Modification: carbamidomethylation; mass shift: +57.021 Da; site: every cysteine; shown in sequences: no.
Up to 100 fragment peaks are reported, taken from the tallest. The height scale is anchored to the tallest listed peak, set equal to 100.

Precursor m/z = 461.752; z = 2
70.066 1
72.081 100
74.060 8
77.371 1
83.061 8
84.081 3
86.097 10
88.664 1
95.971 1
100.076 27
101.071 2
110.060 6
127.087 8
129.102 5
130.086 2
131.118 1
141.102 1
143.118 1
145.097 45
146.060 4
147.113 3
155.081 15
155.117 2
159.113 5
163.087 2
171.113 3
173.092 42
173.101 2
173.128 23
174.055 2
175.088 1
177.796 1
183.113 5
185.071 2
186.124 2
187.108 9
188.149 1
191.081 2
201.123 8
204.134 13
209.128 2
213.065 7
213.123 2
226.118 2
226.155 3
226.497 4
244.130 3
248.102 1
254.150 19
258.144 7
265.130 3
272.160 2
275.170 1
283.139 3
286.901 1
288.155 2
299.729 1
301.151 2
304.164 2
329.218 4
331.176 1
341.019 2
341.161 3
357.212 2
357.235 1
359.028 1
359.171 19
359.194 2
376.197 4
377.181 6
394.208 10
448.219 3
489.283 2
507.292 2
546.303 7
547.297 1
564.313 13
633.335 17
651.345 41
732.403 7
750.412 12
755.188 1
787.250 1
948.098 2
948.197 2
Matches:
- ATVSGLW(+3.99)GK (confidence 90%)
Modified residues: oxidation to kynurenine on W7
Chemical formula: C41H67N11O13
Calculated monoisotopic mass: 921.4920 Da
Matched intensity: 74%
Bond coverage: 7 of 8
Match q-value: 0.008
Source protein: Hemoglobin subunit beta-2 (P11517)
Precursor neutral mass: 921.489 Da
Identified fragments:
immonium V 72.081
immonium T 74.060
immonium K-17 84.081
immonium L/I 86.097
y1-18 129.102
y1-17 130.086
int. GL-28 143.118
a2 145.097
y1 147.113
b2-18 155.081
int. GL 171.113
b2 173.092
int. TV-28 173.128
int. TV-18 183.113
y2-18 186.124
y2-17 187.108
int. TV 201.123
y2 204.134
int. VSG-18 226.118
int. VSG 244.130
int. W(+3.99)G 248.102
y4^2+ 254.150
int. SGL 258.144
b3 272.160
int. TVS 288.155
int. LW(+3.99) 304.164
int. VSGL 357.212
b4 359.194
y3-18 376.197
y3-17 377.181
y3 394.208
int. SGLW(+3.99) 448.219
y4-18 489.283
y4 507.292
y5 564.313
y6-18 633.335
y6 651.345
y7-18 732.403
y7 750.412

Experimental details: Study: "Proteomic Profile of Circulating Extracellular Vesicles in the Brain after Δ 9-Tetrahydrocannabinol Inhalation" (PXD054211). In terms of species, the sample is from Rattus norvegicus. The study asks whether inhaled delta-9-tetrahydrocannabinol (THC) changes the protein cargo of extracellular vesicles circulating in rat cerebrospinal fluid. Male and female rats received acute (single 1 h session) or chronic (14 days) aerosolized THC or vehicle; CSF from 3 rats of the same sex and treatment was pooled per sample and EVs were analysed by label-free proteomics. Digestion was done with trypsin. The instrument was Q Exactive HF-X.